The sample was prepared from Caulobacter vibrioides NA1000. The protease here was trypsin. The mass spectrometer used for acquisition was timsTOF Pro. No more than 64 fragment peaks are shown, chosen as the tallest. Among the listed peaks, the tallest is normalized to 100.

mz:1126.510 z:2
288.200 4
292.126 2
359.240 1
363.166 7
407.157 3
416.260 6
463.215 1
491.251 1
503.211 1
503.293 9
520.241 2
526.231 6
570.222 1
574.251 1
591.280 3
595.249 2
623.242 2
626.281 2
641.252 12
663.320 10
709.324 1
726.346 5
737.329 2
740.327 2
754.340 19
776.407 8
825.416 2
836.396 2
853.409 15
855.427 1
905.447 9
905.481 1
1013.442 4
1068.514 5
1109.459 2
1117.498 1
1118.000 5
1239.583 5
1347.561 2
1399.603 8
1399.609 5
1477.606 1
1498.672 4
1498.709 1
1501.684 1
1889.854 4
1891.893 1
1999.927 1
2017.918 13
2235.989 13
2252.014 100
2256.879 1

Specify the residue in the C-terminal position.
The residue is arginine (R).

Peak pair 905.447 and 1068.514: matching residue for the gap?
The peaks are 163.067 apart, matching tyrosine (Y) with residue mass 163.063.

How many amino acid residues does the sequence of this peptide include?
It contains 19 residues.

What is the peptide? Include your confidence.
AYQYDIVC(cam)NGYELC(cam)SGAIR
ID confidence: almost certain, 99%

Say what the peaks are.
288.20: y(2); 359.24: y(3); 416.26: y(4); 503.29: y(5); 663.32: y(6); 776.41: y(7); 905.45: y(8); 1068.51: y(9); 1239.58: y(11); 1399.61: y(12); 1498.67: y(13); 1889.85: y(16); 2017.92: y(17); 363.17: b(3); 526.23: b(4); 641.25: b(5); 754.34: b(6); 853.41: b(7); 1013.44: b(8); 1347.56: b(11); 1999.93: y(17)-18; 623.24: b(5)-18; 836.40: b(7)-17; 1109.46: b(9)-18; 726.35: a(6); 825.42: a(7); 1117.50: p-18^2; 1118.00: p-17^2; 2252.01: p; 407.16: int QYD; 463.22: int GYEL; 491.25: int YDIV; 520.24: int QYDI; 570.22: int YQYD

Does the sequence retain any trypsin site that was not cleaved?
It has none.

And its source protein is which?
Aspartate--tRNA(Asp/Asn) ligase (aspS, Q9A734), residues 491 to 509.

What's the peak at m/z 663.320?
m/z 663.320 is labelled y(6), which refers to the last 6 residues (CSGAIR), charge 1+.